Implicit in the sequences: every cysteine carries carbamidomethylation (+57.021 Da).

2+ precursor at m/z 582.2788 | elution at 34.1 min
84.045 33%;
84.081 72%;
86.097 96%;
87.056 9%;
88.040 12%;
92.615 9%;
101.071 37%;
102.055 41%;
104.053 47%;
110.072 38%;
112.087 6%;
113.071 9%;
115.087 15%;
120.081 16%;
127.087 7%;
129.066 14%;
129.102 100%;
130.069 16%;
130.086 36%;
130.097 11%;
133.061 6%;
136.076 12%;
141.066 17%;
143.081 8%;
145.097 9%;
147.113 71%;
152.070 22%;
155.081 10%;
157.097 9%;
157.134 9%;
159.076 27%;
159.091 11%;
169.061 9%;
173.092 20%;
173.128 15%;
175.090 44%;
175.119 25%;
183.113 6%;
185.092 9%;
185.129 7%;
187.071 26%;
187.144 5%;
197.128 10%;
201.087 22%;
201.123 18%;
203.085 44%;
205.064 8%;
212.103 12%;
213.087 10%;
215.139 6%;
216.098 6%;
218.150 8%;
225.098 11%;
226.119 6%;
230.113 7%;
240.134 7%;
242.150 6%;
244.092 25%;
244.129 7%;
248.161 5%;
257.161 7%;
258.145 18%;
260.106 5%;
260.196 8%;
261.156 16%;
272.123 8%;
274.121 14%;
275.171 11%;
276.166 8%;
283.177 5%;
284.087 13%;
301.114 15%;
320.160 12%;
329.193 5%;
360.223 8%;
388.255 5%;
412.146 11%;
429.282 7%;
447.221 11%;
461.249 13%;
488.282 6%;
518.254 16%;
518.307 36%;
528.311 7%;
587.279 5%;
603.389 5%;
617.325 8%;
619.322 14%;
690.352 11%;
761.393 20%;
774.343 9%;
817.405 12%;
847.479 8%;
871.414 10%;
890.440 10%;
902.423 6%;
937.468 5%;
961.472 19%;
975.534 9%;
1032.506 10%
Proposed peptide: MAAEATQWQK [99%]
Chemical formula: C50H78N14O16S | Calculated monoisotopic mass: 1162.5441 Da | Precursor mass error: -0.9 ppm | Intensity explained: 41% | Backbone bonds with an ion: 8 of 9 | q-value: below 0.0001 | Source protein: non-specific serine/threonine protein kinase (srpk1b, A0A671WD50) | Location: 233-242 | Measured neutral mass: 1162.543 Da
Fragment annotation: 84.045 is immonium E-H2O; 84.081 is immonium K-NH3; 101.071 is immonium Q; 102.055 is immonium E; 104.053 is immonium M; 129.102 is y1-H2O; 130.086 is y1-NH3; 147.113 is y1; 159.091 is immonium W; 175.090 is a2; 203.085 is b2; 257.161 is y2-H2O; 258.145 is y2-NH3; 272.123 is int(AAE); 274.121 is b3; 275.171 is y2; 461.249 is y3; 690.352 is y5; 761.393 is y6; 890.440 is y7; 961.472 is y8; 1032.506 is y9

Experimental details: Species: Sparus aurata. Sample details: material: skin mucus; treatment: hypoxia. The peptides come from proteins digested with trypsin. Spectrometer: Q Exactive.